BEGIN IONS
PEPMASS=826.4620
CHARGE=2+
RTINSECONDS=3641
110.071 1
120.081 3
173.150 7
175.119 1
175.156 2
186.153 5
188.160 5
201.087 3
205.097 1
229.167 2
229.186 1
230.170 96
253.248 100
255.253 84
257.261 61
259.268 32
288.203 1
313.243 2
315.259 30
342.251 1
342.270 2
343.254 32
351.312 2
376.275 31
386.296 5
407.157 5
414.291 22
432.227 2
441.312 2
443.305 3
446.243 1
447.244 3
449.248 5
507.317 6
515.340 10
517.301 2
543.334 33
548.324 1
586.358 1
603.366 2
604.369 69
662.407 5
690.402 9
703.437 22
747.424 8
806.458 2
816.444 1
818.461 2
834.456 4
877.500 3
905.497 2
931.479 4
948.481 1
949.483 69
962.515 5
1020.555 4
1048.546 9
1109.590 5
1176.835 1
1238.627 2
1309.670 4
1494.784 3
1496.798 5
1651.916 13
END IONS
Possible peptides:
1. (tmt)-IAEFGSDVPMK(tmt) 99%
Mass error: +2.3 ppm
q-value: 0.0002
Species: Pisum sativum
Observed mass: 1650.909 Da
Order taken from the database: none
What each peak is: 376.275 = y1, 507.317 = y2, 604.369 = y3, 703.437 = y4, 818.461 = y5, 905.497 = y6, 962.515 = y7, 1109.590 = y8, 1238.627 = y9, 1309.670 = y10, 343.254 = b1, 414.291 = b2, 543.334 = b3, 690.402 = b4, 747.424 = b5, 834.456 = b6, 949.483 = b7, 1048.546 = b8, 586.358 = y3-H2O, 816.444 = b6-H2O, 931.479 = b7-H2O, 315.259 = a1, 386.296 = a2, 515.340 = a3, 662.407 = a4, 806.458 = a6, 1020.555 = a8, 1651.916 = prec, 201.087 = int AE, 205.097 = int FG, 407.157 = int FGSD, 120.081 = imm F, 230.170 = tag ion

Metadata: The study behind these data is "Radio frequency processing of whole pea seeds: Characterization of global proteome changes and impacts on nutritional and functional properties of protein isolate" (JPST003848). Taxonomy: Lathyrus oleraceus subsp. oleraceus. Yellow pea seeds were treated with radio frequency processing and the protein isolate was analysed by TMT-labelled global proteomics. Runs are fractions of two TMT plexes; the mixed conditions are labelled within each run. The sample: material: seed protein isolate. Enzyme: trypsin. Recorded on Q Exactive.